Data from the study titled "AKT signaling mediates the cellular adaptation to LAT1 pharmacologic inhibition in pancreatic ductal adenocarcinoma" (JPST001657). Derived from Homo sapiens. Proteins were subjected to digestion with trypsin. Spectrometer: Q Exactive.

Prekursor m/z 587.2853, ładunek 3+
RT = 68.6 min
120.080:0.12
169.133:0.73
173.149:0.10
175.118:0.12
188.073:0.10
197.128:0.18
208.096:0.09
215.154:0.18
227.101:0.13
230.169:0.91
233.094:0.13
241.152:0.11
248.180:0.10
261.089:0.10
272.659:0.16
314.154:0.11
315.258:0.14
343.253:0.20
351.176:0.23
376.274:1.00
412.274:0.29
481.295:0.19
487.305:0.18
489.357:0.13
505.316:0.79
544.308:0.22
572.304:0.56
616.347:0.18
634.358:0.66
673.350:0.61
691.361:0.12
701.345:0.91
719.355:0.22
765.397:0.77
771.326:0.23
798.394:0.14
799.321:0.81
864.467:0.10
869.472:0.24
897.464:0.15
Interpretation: [TMT6plex]-LS[Phospho]C[Carbamidomethyl]EPVMEEK[TMT6plex] [high]
Precursor error: +0.1 ppm
Intensity explained: 75%
Backbone bonds with an ion: 7 of 9
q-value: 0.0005
Species: Homo sapiens
Stretches of unproven order: S2-E4
Identified fragments:
* 169.133 = internal PV-CO
* 197.128 = internal PV
* 227.101 = internal EP
* 230.169 = tag ion
* 233.094 = internal ME-CO
* 261.089 = internal ME
* 315.258 = a(1)
* 343.253 = b(1)
* 376.274 = y(1)
* 412.274 = b(2)-H3PO4
* 487.305 = y(2)-H2O
* 505.316 = y(2)
* 572.304 = b(3)-H3PO4
* 616.347 = y(3)-H2O
* 634.358 = y(3)
* 701.345 = b(4)-H3PO4
* 765.397 = y(4)
* 771.326 = a(4)
* 798.394 = b(5)-H3PO4
* 799.321 = b(4)
* 864.467 = y(5)
* 897.464 = b(6)-H3PO4